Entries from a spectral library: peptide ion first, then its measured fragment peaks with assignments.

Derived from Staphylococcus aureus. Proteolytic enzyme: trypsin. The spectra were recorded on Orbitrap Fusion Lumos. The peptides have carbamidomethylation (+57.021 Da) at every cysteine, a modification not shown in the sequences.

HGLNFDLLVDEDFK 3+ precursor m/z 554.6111
110.071:3.0 = immonium H
120.080:11.1 = immonium F
129.102:4.0 = y1-H2O
130.086:1.4 = y1-NH3
147.112:4.8 = y1
185.165:4.5 = internal LV-CO
195.087:5.0 = b2
199.180:2.7 = internal LL-CO
213.160:1.6 = internal LV
215.102:3.7 = internal VD
227.175:1.7 = internal LL
235.108:1.1 = internal FD-CO
245.077:3.2 = internal DE
263.103:3.4 = internal FD
276.170:2.2 = y2-H2O
285.152:1.7
290.161:2.4 = b3-H2O
294.181:27.8 = y2
308.172:7.1 = b3
320.146:1.1
328.187:1.3 = internal LVD
330.182:1.3
344.145:1.4 = internal VDE
360.104:12.9 = internal DED
376.195:2.3
377.145:1.4 = internal NFD
394.219:1.4 = a4
409.208:9.1 = y3
422.214:25.2 = b4
459.172:7.0 = internal VDED
479.177:1.4
507.174:2.9 = internal DEDF
520.240:6.0 = y4-H2O
524.261:3.5
538.250:17.5 = y4
541.288:4.3 = a5
547.249:2.1
552.262:4.6
569.283:20.0 = b5
572.256:1.5
578.246:2.9
606.240:1.9
635.275:1.4
638.306:1.2
653.277:52.1 = y5
660.331:1.1
666.299:4.9 = b6-H2O
667.289:5.1 = b6-NH3
684.309:100.0 = b6
719.324:1.1
734.335:2.0 = y6-H2O
734.363:2.3
752.346:86.5 = y6
762.348:1.2
769.398:18.2 = a7
779.384:5.1 = b7-H2O
780.374:7.7 = b7-NH3
797.393:71.5 = b7
865.430:34.8 = y7
882.482:5.1 = a8
892.458:3.0 = b8-H2O
910.476:17.9 = b8
978.510:9.4 = y8
1093.538:1.6 = y9
Chance of being right: 0.99